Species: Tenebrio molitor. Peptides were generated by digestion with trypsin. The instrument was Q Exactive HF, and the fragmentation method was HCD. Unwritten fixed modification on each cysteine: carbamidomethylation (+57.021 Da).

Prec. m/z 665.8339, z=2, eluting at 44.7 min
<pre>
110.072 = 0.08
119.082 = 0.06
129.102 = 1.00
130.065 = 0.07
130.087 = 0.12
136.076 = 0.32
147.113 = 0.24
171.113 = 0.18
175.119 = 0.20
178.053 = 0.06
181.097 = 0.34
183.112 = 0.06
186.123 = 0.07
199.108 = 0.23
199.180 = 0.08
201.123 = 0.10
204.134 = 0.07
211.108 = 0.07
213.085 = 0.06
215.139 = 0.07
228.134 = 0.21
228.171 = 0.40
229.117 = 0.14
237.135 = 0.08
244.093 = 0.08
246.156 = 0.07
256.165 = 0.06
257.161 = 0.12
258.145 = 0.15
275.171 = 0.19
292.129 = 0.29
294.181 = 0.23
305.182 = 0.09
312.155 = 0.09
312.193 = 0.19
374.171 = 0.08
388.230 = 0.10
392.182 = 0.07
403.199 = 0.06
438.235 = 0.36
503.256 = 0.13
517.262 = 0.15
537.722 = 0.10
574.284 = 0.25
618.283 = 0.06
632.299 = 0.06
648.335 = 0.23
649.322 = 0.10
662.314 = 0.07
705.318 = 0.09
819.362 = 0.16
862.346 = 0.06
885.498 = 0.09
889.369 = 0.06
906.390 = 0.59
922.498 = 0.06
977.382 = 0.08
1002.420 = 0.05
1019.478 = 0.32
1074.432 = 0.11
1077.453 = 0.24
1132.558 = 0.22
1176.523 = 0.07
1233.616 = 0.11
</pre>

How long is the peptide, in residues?
Residues: 12.

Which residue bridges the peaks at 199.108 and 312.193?
The difference is 113.085, which corresponds to leucine or isoleucine (L/I), residue mass 113.084.

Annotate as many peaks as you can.
175.119 y1 | 388.230 y3 | 503.256 y4 | 618.283 y5 | 705.318 y6 | 819.362 y7 | 906.390 y8 | 1019.478 y9 | 1132.558 y10 | 1233.616 y11 | 199.108 b2 | 312.193 b3 | 889.369 y8-NH3 | 181.097 b2-H2O | 294.181 b3-H2O | 171.113 a2

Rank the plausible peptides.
{"PTLLSNSDDVNR": 0.99}

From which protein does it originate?
Glutaredoxin 3 (GEV33_008306, A0A8J6HH19), residues 2 to 13.